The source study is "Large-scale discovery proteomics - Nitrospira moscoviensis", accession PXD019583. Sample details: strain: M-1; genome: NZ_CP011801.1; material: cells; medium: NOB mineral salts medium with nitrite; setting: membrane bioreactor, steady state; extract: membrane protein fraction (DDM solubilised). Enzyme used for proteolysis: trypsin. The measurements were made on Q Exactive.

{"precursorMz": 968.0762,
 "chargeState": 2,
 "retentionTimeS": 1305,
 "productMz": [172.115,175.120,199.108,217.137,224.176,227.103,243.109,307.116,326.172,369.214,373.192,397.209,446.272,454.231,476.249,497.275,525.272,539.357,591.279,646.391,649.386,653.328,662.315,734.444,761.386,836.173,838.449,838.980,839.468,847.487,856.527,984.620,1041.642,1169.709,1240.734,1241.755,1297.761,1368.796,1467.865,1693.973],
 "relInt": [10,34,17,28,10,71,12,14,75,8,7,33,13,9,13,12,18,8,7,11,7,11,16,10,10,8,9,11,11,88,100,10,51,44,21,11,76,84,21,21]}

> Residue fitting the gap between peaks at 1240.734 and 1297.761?
The gap comes to 57.027. The residue that fits is glycine (G), residue mass 57.021.

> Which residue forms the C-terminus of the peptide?
Residue: arginine (R).

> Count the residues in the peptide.
It contains 19 residues.

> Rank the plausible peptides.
{"KLPEVAGAQGKPLSISALR": "very high"}

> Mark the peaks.
175.120 (y(1)), 199.108 (internal PE-CO), 224.176 (b(2)-H2O), 227.103 (internal PE), 326.172 (internal PEV), 397.209 (internal PEVA), 446.272 (y(4)), 454.231 (internal PEVAG), 646.391 (y(6)), 649.386 (y(13)^2), 734.444 (y(15)^2), 838.980 (y(17)-NH3^2), 847.487 (y(17)^2), 856.527 (y(8)), 984.620 (y(9)), 1041.642 (y(10)), 1169.709 (y(11)), 1240.734 (y(12)), 1297.761 (y(13)), 1368.796 (y(14)), 1467.865 (y(15)), 1693.973 (y(17))

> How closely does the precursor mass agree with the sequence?
Error +3.4 ppm vs. calculated m/z 968.0729.

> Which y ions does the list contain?
y1, y4, y6, y8, y9, y10, y11, y12, y13, y14, y15 and y17.